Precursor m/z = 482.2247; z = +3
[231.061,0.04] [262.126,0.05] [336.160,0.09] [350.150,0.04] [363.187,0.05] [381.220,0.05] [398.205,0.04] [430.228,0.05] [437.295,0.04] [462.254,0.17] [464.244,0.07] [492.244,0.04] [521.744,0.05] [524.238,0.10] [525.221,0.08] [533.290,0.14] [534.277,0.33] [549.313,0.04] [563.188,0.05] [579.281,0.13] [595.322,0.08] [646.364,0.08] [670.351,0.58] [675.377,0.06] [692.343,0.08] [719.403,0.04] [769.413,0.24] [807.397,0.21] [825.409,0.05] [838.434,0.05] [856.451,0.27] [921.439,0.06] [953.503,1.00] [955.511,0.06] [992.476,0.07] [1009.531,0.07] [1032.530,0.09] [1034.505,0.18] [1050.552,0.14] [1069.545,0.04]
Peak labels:
- y4, 462.254
- y5, 533.290
- y6, 670.351
- y7, 769.413
- y8, 856.451
- y9, 953.503
- y10²⁺, 534.277
- b2, 231.061
- y8-H2O, 838.434
- internal NPSV, 398.205
Match: DDFNPSVHASLDK
How sure: confident, 99%
Explained intensity: 56%
Backbone bonds with an ion: 8 of 12
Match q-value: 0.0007
Observed mass: 1443.652 Da

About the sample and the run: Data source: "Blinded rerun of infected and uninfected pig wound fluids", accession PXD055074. The sample comes from Sus scrofa domesticus. Sample details: material: wound fluid from dressing; time: 24 hours post infection (day 1); extract: endogenous peptides (30 kDa filtrate). Peptides were generated by digestion with trypsin. The mass spectrometer used for acquisition was timsTOF HT.